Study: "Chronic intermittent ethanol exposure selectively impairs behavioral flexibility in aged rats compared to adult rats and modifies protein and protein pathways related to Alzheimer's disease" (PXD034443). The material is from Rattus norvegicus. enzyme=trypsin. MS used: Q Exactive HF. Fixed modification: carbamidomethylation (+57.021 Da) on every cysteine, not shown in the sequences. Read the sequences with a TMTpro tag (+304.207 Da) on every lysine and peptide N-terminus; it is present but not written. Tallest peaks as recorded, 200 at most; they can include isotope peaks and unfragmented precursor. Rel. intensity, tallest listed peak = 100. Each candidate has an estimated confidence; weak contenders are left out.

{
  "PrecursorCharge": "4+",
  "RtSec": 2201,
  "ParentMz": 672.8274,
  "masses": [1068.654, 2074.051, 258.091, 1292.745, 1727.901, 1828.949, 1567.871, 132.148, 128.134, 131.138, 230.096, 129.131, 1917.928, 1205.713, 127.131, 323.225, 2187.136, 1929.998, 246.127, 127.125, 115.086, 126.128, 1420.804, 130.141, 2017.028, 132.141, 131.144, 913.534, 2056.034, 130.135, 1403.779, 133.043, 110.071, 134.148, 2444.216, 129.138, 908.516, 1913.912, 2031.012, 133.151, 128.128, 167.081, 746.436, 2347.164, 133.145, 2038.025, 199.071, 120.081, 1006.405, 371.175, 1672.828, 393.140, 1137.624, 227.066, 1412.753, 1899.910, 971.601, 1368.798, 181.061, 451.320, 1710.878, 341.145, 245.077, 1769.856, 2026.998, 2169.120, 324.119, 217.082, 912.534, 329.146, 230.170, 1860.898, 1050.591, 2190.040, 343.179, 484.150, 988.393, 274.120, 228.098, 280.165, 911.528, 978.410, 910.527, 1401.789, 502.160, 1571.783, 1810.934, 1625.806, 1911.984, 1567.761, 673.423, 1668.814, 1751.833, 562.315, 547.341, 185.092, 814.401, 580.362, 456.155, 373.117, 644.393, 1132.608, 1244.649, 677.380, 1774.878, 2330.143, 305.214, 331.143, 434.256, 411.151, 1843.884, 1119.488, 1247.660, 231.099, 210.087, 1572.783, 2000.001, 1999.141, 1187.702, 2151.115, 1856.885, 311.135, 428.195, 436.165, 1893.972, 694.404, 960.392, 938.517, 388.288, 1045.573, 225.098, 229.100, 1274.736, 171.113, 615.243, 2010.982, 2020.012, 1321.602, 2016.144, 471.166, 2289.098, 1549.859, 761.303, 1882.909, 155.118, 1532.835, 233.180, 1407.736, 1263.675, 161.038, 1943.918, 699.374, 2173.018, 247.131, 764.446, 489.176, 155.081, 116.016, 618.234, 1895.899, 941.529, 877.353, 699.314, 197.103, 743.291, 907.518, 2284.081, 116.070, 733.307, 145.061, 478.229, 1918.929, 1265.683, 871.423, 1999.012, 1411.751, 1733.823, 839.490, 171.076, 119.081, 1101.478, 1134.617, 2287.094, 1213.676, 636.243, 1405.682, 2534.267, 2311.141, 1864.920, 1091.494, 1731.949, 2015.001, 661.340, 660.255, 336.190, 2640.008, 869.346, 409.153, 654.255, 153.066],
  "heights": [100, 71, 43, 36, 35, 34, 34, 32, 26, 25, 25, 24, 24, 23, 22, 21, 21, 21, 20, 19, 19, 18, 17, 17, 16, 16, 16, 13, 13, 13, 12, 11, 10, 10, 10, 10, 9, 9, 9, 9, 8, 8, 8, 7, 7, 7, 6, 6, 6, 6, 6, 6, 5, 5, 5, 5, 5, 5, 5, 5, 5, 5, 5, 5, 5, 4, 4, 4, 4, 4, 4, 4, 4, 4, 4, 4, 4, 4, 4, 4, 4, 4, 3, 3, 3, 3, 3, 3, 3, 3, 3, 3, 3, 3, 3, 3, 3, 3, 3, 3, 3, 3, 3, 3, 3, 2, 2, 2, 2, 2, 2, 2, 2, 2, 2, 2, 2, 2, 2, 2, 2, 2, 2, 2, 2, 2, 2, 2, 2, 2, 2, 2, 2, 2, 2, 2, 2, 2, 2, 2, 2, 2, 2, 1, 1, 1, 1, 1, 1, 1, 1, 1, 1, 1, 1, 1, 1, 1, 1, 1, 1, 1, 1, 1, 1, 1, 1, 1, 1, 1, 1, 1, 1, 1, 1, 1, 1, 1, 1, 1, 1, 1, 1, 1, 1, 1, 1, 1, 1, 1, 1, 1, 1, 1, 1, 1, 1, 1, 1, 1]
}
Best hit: EDPCIGSTTCFQSHPSEK
Certainty: 90%
Formula: C101[13C]14H180N26[15N]4O39S2 | Error: -0.4 ppm | Cleavages seen: 8 of 17 | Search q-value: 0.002 | Neutral mass: 2687.280 Da | Order not shown by the fragments: D2-C4, G6-S7, T8-C10, F11-H14, P15-S16
Assignments:
132.148 → reporter
128.134 → reporter
131.138 → reporter
129.131 → reporter
127.131 → reporter
127.125 → reporter
126.128 → reporter
130.141 → reporter
132.141 → reporter
131.144 → reporter
130.135 → reporter
133.043 → Imm-C(cam)
110.071 → Imm-H
134.148 → reporter
129.138 → reporter
133.151 → reporter
128.128 → reporter
746.436 → y4-H2O
133.145 → reporter
120.081 → Imm-F
451.320 → y1
1769.856 → y13
1625.806 → y11
1751.833 → y13-H2O
580.362 → y2
305.214 → cleaved tag
434.256 → b1
1119.488 → b17++
1882.909 → y14
1263.675 → y8
764.446 → y4
1405.682 → y9-H2O
1864.920 → y14-H2O